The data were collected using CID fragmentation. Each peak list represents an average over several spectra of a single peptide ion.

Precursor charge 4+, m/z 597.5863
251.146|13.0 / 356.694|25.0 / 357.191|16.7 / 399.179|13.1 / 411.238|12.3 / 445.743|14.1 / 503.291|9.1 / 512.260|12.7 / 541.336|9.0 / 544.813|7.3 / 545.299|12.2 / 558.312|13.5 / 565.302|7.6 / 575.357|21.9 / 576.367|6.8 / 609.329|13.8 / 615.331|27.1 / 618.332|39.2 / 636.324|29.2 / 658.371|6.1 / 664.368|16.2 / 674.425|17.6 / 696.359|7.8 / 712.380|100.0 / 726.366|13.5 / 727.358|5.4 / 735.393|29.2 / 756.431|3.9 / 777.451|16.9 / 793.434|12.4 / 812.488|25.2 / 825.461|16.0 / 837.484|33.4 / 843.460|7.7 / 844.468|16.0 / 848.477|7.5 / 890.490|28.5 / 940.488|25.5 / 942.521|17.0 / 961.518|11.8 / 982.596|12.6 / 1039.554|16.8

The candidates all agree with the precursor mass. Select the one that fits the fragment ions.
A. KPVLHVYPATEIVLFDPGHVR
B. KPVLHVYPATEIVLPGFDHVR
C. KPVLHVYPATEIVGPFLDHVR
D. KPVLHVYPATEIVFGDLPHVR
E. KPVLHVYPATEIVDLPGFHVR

E fits best.

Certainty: 99%
What each peak is: y(6) at 712.380; b(11)^2 at 618.332; b(7) at 837.484; y(5) at 615.331; y(8) at 940.488; y(6)^2 at 356.694; b(5) at 575.357; b(6) at 674.425; y(9) at 1039.554; y(6)^2+i at 357.191; y(7) at 825.461; b(11)-18^2 at 609.329; y(4) at 558.312; internal PATE at 399.179; internal LH at 251.146; internal PATEI at 512.260; y(3) at 411.238; b(10)-17^2 at 545.299; b(9)^2 at 503.291; b(10)-18^2 at 544.813; b(5)+i at 576.367